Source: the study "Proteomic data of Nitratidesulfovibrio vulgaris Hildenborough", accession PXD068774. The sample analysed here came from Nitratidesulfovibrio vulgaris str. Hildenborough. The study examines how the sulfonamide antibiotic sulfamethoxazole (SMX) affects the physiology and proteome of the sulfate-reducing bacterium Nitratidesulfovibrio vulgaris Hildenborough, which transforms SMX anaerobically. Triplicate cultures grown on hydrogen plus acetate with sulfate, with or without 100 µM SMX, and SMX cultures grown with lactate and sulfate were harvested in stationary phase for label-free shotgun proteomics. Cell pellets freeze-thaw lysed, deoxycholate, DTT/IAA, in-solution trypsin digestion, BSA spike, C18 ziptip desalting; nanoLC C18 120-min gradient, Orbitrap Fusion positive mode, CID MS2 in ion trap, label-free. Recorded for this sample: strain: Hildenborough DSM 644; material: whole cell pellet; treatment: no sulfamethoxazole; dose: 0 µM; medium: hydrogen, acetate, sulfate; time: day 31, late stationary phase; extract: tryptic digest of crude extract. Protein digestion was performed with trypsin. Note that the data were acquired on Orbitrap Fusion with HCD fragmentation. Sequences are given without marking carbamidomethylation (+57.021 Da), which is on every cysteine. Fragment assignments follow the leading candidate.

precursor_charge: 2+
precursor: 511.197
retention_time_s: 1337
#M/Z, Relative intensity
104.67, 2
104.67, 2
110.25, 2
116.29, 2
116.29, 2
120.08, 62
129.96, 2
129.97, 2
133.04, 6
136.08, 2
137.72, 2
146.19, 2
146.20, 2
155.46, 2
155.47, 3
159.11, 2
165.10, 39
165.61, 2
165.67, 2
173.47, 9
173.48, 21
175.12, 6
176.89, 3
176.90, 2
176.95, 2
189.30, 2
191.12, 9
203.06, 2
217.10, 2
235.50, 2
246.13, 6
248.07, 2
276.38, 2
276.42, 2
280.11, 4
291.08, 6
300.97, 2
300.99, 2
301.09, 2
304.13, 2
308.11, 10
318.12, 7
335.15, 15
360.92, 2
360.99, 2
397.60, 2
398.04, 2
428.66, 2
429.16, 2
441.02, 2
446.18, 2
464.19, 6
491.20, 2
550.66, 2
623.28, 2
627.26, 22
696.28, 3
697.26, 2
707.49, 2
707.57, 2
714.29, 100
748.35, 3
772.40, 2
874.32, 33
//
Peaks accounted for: [(714.29, "y5"), (120.08, "Imm-F"), (874.32, "y6"), (627.26, "y4"), (335.15, "y2"), (308.11, "b2"), (318.12, "y2-NH3"), (464.19, "y3"), (175.12, "y1"), (133.04, "Imm-C(cam)"), (280.11, "a2"), (696.28, "y5-H2O"), (248.07, "int CS"), (697.26, "y5-NH3"), (429.16, "y6-H2O(2+) isotope"), (428.66, "y6-H2O(2+)"), (136.08, "Imm-Y"), (446.18, "y3-H2O")]
Candidate: FCSYECR - almost certain, 99%
Chemical formula: C42H60N12O14S2
Calculated mass: 1020.3793 Da
Explained intensity: 63%
Backbone bonds with an ion: 6 of 6
Organism: Nitratidesulfovibrio vulgaris
Measured neutral mass: 1020.379 Da
Residues whose order the peaks leave open: none